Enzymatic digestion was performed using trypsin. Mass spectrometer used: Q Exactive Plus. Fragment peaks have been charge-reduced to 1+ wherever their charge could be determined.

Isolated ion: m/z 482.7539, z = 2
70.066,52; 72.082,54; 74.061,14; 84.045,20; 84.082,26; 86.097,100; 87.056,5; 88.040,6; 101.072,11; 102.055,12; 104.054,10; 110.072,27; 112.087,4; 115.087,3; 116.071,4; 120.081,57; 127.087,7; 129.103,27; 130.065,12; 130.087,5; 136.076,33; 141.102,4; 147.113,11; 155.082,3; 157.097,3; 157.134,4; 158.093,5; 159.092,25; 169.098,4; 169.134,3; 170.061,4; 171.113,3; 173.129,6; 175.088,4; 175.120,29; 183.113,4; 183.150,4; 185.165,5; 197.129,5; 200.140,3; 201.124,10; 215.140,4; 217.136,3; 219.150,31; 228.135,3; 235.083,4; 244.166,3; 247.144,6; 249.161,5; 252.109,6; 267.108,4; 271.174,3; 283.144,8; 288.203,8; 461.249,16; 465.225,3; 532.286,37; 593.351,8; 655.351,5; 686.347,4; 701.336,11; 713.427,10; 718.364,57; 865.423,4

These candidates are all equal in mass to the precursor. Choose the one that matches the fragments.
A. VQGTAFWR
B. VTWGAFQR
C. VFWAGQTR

VFWAGQTR, option C.

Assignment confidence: 0.98
Annotation:
imm F	120.081
y6	718.364
imm V	72.082
y5	532.286
a2	219.150
y1	175.120
imm W	159.092
imm Q-17	84.045
y4	461.249
imm T	74.061
imm Q	101.072
y6-17	701.336
b2	247.144
y1-17	158.093
imm R-17	112.087